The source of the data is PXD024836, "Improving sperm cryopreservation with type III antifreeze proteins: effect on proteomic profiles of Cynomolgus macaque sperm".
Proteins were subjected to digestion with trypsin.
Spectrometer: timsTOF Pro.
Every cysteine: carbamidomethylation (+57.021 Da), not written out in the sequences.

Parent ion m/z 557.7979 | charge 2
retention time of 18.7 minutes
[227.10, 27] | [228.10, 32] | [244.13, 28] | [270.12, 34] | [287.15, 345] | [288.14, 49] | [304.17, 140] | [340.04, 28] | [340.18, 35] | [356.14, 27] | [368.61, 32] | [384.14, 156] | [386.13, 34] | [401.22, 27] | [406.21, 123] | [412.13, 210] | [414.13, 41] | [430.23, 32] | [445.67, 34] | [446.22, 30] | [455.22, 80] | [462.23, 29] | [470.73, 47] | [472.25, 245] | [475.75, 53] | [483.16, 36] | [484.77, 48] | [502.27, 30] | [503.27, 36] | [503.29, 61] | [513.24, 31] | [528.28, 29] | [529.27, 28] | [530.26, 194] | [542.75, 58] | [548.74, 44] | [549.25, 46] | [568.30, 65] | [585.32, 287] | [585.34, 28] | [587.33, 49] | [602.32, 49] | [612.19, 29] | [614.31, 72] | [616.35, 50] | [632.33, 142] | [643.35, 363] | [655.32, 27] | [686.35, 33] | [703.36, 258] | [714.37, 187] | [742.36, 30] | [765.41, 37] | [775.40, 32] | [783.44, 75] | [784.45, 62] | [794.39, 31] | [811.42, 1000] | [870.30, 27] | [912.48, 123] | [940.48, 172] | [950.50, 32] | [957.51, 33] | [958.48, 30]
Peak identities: 472.25 -> y4; 585.32 -> y5; 714.37 -> y6; 811.42 -> y7; 406.21 -> y7 2+; 304.17 -> b2; 401.22 -> b3; 530.26 -> b4; 643.35 -> b5; 940.48 -> b8; 455.22 -> y4-NH3; 568.30 -> y5-NH3; 794.39 -> y7-NH3; 950.50 -> y8-NH3; 475.75 -> y8-NH3 2+; 287.15 -> b2-NH3; 513.24 -> b4-NH3; 462.23 -> b8-NH3 2+; 912.48 -> a8; 340.18 -> int. PEL
ID: FRPELPAER (0.99)
Chemical formula: C50H79N15O14; Calculated monoisotopic mass: 1113.5931 Da; Error: -10.6 ppm; Cleavages seen: 5 of 8